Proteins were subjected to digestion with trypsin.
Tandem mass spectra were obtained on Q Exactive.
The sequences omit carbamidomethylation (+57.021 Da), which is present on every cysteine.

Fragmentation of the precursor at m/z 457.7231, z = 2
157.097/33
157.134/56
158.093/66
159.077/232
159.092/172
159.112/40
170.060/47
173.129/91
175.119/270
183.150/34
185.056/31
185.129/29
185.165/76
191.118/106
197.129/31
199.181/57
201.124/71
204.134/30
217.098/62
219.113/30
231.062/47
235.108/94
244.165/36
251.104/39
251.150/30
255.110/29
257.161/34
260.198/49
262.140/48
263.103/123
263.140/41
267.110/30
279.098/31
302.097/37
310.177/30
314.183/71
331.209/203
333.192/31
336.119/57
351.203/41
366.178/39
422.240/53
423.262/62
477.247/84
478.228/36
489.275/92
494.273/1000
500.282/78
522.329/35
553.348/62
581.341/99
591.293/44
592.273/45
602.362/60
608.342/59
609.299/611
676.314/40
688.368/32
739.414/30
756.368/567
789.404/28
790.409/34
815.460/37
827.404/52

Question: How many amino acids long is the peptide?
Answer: It has 8 residues.

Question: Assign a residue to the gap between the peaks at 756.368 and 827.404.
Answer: Gap 71.036: alanine (A), residue mass 71.037.

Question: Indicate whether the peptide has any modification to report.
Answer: None to report.

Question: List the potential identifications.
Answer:
1. SAFDYGVR: 99%

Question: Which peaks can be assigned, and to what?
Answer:
ion	m/z
int. GV	157.097
y1-NH3	158.093
b2	159.077
y1	175.119
int. AF-CO	191.118
int. AF	219.113
int. FD-CO	235.108
int. DY-CO	251.104
y2-NH3	257.161
int. FD	263.103
int. DY	279.098
y3-NH3	314.183
y3	331.209
int. DYG	336.119
y4-NH3	477.247
y4	494.273
y5-H2O	591.293
y5-NH3	592.273
y5	609.299
y6	756.368
y7	827.404

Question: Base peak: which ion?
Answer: Peak m/z 494.273 -> y4: the last 4 residues (YGVR), charge 1+.

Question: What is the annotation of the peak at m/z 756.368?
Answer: At m/z 756.368 the ion is y6, which denotes the last 6 residues (FDYGVR), charge 1+.